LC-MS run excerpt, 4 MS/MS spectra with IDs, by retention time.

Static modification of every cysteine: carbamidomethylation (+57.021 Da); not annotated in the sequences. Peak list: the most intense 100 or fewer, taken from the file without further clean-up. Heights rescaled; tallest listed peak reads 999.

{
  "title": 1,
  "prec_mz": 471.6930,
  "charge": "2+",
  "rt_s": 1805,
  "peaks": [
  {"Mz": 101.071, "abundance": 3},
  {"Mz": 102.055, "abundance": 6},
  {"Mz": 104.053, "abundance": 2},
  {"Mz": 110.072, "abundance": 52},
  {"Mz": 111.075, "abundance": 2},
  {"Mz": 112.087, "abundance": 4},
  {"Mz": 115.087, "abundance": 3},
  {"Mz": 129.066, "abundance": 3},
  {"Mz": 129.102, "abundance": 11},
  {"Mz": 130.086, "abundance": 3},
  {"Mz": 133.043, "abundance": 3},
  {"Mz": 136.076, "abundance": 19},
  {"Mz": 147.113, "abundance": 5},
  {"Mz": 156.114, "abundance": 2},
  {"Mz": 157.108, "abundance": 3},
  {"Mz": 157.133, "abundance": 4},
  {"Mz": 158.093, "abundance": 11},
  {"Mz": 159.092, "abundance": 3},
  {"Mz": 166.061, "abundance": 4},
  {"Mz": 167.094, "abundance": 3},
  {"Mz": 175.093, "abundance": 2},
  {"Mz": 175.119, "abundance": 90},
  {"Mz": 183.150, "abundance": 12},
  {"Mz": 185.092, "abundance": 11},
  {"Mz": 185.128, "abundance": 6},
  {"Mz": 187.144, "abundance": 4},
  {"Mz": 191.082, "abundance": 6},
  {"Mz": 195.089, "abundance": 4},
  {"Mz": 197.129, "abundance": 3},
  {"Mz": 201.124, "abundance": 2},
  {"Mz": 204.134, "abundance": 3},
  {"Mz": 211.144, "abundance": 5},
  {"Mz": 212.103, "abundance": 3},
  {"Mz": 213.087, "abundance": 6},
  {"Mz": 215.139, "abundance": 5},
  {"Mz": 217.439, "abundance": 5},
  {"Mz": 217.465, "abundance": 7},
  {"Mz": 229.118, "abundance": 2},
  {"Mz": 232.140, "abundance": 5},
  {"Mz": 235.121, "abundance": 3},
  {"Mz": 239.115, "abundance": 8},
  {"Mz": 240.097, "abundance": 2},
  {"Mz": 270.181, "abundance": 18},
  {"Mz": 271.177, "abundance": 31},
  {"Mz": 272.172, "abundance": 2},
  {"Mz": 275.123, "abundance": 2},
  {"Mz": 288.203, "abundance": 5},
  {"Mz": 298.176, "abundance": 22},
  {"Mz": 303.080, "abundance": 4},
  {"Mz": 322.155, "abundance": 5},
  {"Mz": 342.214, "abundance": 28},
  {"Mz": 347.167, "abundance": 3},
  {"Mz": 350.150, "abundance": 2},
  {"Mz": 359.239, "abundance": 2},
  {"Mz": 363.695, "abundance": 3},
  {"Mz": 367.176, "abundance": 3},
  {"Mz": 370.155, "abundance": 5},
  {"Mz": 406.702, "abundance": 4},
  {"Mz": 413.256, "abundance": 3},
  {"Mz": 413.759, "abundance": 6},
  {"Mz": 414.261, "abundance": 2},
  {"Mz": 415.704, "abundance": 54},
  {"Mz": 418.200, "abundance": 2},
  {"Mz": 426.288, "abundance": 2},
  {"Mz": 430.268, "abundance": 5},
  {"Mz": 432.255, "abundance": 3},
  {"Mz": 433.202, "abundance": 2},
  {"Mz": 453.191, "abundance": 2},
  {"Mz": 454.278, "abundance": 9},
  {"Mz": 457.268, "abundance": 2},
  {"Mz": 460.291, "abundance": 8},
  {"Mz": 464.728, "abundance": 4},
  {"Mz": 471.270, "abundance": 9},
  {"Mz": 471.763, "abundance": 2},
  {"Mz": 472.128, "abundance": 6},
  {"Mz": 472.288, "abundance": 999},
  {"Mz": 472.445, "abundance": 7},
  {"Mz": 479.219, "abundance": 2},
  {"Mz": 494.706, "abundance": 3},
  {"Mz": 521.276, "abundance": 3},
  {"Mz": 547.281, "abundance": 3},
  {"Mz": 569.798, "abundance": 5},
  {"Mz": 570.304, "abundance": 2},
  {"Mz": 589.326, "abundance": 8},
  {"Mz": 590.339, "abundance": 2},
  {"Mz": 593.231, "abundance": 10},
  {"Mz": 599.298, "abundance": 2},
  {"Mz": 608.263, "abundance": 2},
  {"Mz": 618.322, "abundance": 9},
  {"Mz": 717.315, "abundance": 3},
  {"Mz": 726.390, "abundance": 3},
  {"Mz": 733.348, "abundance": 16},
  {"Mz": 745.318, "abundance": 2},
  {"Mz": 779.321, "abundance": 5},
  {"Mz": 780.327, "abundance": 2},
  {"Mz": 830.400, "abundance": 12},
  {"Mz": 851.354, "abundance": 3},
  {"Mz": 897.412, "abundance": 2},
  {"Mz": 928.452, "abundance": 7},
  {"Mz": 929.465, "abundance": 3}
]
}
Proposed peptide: YWCNDGK
Posterior probability: 90%
Mods: only the fixed ones
Source protein: Lysozyme C (LYZ, P61626)
Neutral mass: 941.371 Da
Fragment assignments: imm(Y) at 136.076 | y1-H2O at 129.102 | y5 at 593.231 | y6 at 779.321 | a2 at 322.155 | y1 at 147.113 | imm(C(cam)) at 133.043 | y2 at 204.134 | imm(W) at 159.092 | y1-NH3 at 130.086 | y4 at 433.202 | b2 at 350.150 | y6 13C at 780.327
Probably co-isolated: THMTHHPISDHEATLR (4+, m/z 471.48): y1 at 175.119 | b2 at 239.115 | y2 at 288.203 | b3 at 370.155 | y4 at 460.291 | y5 at 589.326 | b5 at 608.263 | y6 at 726.390 | b6 at 745.318 | y8 at 928.452

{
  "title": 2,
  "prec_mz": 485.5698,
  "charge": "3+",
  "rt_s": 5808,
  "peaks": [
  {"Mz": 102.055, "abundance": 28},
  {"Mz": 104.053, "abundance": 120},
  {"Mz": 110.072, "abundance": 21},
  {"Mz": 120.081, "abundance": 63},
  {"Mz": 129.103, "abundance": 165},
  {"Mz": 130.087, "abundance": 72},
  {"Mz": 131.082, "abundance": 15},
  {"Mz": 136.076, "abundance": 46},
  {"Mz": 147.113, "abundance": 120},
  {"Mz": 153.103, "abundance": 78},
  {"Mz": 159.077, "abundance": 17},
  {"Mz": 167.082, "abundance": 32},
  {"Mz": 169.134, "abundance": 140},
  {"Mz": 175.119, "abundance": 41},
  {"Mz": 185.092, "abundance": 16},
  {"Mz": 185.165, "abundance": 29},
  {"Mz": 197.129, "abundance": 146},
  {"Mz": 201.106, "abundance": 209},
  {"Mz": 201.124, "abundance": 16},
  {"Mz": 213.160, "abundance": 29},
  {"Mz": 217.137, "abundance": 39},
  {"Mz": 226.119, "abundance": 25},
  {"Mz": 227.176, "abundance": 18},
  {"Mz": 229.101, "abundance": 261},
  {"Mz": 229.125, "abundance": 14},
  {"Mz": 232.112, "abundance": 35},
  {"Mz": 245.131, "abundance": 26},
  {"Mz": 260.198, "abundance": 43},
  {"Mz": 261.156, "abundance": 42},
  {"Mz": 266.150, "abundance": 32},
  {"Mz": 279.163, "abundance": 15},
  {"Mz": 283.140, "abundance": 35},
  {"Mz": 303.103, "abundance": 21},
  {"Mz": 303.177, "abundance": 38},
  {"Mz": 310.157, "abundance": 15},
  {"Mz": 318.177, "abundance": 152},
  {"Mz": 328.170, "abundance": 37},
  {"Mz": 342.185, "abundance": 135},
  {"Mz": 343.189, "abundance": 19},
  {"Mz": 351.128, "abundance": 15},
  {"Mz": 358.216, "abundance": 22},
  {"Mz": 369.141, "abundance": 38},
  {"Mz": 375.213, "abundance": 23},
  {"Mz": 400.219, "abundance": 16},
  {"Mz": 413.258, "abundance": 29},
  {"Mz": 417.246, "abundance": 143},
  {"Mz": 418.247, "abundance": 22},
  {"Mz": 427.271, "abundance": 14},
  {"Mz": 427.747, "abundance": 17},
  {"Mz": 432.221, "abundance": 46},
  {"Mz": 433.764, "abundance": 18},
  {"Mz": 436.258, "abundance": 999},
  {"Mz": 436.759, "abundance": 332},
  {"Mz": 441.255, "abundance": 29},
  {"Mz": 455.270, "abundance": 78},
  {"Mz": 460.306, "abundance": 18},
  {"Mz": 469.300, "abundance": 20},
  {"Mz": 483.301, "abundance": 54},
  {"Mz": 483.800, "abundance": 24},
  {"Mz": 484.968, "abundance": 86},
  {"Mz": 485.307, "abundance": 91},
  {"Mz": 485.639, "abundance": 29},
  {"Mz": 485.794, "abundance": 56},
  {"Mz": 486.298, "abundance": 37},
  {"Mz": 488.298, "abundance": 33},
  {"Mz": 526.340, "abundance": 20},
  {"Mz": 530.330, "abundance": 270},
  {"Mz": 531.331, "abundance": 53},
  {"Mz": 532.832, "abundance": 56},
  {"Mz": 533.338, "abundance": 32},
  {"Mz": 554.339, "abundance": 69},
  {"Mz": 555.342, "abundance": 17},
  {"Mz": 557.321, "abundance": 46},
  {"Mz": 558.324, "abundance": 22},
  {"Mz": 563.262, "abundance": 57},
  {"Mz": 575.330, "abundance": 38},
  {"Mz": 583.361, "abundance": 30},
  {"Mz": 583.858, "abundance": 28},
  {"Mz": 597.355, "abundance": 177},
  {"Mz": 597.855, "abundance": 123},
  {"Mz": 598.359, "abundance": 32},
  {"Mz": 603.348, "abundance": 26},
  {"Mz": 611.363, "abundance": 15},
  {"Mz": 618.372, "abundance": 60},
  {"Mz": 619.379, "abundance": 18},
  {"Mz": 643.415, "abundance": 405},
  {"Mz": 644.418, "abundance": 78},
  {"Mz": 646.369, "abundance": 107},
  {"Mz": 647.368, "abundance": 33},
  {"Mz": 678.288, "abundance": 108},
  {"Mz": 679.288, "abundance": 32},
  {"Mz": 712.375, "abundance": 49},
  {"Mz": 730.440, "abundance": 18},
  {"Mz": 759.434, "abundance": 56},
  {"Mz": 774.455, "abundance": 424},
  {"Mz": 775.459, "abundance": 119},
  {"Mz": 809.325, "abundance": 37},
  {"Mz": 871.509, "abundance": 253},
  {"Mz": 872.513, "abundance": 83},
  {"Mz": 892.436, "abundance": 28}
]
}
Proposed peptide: RFALSAMDMEQR
Posterior probability: 90%
Mods: none
Source protein: Glutaminase kidney isoform, mitochondrial (GLS, O94925)
Neutral mass: 1453.688 Da
Fragment assignments: imm(M) at 104.053 | y5 at 678.288 | b6 at 646.369 | imm(F) at 120.081 | a6 at 618.372 | y4 at 563.262 | y3 at 432.221 | b5-H2O at 557.321 | y1 at 175.119 | y2 at 303.177 | b5 at 575.330 | y6 at 809.325 | b4 at 488.298 | b6 13C at 647.368 | y5 13C at 679.288 | imm(E) at 102.055 | b8 at 892.436 | b3 at 375.213 | b5-H2O 13C at 558.324 | a4 at 460.306 | a6 13C at 619.379 | b5-H2O++ at 279.163

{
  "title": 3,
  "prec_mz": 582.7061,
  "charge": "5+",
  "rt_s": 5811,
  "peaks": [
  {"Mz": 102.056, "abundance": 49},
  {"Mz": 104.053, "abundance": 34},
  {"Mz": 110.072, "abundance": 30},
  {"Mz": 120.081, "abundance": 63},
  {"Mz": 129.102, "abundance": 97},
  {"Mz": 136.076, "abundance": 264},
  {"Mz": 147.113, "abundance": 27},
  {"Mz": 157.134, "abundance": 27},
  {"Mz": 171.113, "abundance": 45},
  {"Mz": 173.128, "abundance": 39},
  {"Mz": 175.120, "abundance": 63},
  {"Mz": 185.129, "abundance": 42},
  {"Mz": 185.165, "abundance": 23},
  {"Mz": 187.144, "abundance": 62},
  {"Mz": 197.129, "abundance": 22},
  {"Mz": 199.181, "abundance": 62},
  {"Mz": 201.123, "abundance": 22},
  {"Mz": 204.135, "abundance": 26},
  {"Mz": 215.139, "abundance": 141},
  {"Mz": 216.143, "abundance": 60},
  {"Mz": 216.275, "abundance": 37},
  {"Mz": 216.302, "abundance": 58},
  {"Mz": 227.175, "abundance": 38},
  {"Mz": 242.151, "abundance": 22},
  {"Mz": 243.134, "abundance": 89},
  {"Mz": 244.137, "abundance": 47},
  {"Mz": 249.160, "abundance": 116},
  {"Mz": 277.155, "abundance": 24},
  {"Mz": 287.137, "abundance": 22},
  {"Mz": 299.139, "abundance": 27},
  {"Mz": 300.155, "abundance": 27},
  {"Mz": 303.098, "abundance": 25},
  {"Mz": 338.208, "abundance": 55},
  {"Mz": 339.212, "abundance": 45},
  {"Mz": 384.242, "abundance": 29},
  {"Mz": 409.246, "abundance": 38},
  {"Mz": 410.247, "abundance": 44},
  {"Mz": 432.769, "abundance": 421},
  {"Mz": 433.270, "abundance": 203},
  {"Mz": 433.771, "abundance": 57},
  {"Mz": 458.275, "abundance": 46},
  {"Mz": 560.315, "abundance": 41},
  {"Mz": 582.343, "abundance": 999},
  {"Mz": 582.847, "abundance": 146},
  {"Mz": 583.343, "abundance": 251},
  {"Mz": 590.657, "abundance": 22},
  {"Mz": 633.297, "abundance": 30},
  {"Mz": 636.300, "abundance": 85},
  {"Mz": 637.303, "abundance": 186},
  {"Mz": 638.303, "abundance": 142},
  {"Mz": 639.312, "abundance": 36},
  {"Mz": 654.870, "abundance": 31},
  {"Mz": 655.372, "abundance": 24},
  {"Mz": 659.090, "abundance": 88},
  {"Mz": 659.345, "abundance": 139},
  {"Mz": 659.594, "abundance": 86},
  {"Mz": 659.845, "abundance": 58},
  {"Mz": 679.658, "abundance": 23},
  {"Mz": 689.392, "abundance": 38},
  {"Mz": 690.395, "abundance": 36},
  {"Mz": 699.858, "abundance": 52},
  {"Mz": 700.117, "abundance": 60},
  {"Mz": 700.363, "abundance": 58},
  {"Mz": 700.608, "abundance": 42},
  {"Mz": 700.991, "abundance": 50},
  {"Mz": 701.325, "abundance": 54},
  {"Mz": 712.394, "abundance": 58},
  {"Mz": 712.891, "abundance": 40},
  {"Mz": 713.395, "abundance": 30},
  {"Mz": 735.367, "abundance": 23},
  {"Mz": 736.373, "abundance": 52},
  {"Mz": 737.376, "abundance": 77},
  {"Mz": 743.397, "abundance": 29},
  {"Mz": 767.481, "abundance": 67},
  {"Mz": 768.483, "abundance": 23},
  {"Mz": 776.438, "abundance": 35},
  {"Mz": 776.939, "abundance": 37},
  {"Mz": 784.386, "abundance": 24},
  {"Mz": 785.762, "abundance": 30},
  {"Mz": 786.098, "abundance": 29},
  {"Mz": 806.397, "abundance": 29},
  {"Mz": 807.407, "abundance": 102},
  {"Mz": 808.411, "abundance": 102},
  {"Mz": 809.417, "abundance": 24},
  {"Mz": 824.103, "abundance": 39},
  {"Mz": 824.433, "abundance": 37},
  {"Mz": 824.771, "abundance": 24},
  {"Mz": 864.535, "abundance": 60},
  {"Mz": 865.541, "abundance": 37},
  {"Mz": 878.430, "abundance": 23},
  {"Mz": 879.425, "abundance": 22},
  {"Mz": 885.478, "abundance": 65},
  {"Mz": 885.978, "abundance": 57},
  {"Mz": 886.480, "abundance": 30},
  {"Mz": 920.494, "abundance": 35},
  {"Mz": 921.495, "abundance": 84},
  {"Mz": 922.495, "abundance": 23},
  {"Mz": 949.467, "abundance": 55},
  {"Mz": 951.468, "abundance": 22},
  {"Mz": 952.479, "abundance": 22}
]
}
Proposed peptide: LYYDKEQTVSMKDNVRPLQQLGQR
Posterior probability: 90%
Mods: none
Source protein: Carbonic anhydrase 4 (CA4, P22748)
Neutral mass: 2908.494 Da
Fragment assignments: imm(Y) at 136.076 | a2 at 249.160 | y15++ at 885.478 | y1 at 175.120 | y12++ at 712.394 | y15++ 13C at 885.978 | imm(E) at 102.056 | y12++ 13C at 712.891 | y21+++ at 824.103 | y13++ 13C at 776.939 | y21+++ 13C at 824.433 | y13++ at 776.438 | imm(M) at 104.053 | y11++ at 654.870 | y20+++ at 785.762 | y15++ 13C2 at 886.480 | y12++ 13C2 at 713.395 | y20+++ 13C at 786.098 | b2 at 277.155 | y21+++ 13C2 at 824.771 | y11++ 13C at 655.372 | b12-NH3++ at 735.367 | y15+++ at 590.657

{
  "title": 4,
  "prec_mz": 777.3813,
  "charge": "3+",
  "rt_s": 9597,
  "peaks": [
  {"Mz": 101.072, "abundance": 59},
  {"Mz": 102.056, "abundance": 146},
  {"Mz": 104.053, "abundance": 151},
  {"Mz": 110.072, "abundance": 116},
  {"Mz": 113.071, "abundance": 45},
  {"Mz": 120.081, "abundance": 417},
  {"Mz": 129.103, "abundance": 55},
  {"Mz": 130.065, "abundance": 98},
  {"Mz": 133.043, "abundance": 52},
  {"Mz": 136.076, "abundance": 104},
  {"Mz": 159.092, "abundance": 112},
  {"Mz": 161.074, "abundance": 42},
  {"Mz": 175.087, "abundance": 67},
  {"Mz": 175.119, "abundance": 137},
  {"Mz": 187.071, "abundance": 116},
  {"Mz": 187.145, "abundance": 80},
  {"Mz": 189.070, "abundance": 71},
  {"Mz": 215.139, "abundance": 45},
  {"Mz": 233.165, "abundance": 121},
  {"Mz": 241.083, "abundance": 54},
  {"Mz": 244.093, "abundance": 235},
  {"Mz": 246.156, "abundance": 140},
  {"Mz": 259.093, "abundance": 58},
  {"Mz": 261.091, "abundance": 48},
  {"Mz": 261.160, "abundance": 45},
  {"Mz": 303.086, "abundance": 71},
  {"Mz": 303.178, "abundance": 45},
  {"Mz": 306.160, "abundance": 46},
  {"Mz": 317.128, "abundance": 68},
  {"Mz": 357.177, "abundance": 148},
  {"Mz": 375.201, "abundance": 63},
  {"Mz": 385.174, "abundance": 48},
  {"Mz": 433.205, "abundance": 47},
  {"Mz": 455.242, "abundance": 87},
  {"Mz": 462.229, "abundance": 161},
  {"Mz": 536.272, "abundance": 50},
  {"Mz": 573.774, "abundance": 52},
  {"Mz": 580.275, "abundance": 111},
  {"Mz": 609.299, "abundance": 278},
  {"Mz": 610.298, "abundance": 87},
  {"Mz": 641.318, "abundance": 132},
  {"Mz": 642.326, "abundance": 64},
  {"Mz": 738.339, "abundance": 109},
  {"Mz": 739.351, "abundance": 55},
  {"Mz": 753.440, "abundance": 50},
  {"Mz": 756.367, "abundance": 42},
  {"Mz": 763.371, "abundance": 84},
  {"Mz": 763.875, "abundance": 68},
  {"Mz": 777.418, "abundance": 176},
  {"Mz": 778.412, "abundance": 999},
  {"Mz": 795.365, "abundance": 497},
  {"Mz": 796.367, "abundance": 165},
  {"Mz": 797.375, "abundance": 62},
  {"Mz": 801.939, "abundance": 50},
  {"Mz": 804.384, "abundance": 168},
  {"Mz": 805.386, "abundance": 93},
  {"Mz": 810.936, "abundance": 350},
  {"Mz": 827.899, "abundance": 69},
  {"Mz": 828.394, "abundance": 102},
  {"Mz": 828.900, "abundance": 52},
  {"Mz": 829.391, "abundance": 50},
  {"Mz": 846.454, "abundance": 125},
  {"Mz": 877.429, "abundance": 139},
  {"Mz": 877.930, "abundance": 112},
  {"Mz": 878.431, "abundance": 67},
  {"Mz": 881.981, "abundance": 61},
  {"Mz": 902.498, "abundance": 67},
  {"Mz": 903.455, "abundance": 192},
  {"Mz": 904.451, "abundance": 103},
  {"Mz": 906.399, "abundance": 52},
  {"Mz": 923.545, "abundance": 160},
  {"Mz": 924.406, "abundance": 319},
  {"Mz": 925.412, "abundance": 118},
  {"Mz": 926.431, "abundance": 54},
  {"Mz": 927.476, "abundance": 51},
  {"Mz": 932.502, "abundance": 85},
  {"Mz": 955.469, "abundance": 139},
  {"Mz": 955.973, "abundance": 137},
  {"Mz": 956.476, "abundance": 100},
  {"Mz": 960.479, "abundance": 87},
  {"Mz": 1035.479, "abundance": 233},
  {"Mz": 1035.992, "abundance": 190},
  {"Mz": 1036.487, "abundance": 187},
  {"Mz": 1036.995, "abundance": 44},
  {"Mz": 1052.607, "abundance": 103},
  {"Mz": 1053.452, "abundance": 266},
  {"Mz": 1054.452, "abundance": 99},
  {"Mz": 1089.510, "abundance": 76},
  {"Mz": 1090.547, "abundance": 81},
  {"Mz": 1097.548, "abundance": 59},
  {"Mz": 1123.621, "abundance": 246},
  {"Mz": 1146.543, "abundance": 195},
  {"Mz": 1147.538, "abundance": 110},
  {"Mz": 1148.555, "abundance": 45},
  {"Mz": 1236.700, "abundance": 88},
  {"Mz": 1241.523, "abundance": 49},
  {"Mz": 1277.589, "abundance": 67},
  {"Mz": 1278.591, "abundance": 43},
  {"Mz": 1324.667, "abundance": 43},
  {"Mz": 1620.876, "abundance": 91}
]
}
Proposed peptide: FLCGVVEGFYGRPWVMEQR
Posterior probability: 90%
Mods: only the fixed ones
Source protein: Protein O-GlcNAcase (OGA, O60502)
Neutral mass: 2329.122 Da
Fragment assignments: imm(F) at 120.081 | y17++ at 1035.479 | imm(M) at 104.053 | imm(E) at 102.056 | y14++ at 877.429 | y16++ at 955.469 | y1 at 175.119 | y16++ 13C at 955.973 | a2 at 233.165 | y14++ 13C at 877.930 | imm(W) at 159.092 | imm(Y) at 136.076 | y13++ 13C at 828.394 | y16++ 13C2 at 956.476 | y12++ at 763.371 | y13++ at 827.899 | y12++ 13C at 763.875 | y14++ 13C2 at 878.431 | imm(Q) at 101.072 | imm(C(cam)) at 133.043 | y13++ 13C2 at 828.900 | b2 at 261.160 | y2 at 303.178
Probably co-isolated: AFVHWYVGEGMEEGEFSEAR (3+, m/z 777.35): y2 at 246.156 | y3 at 375.201 | b4 at 455.242 | y4 at 462.229 | y5 at 609.299 | b5 at 641.318 | y6 at 738.339 | y7 at 795.365 | b6 at 804.384 | b7 at 903.455 | y8 at 924.406 | b8 at 960.479 | y9 at 1053.452 | b9 at 1089.510 | b10 at 1146.543

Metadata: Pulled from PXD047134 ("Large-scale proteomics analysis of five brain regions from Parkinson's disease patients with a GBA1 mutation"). Sampled organism(s): Homo sapiens. Non-targeted proteomics of post-mortem brain tissue from Parkinson's disease patients with a GBA1 mutation, idiopathic Parkinson's disease patients and matched controls. The study asks how protein levels and pathways differ between these groups across five brain regions. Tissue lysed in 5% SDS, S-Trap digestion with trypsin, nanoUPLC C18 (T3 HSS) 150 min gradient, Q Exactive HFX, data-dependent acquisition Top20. Recorded for this sample: material: brain tissue; clinical group: idiopathic Parkinson's disease. The proteins underwent trypsin digestion. The technique used to fragment the peptides was HCD.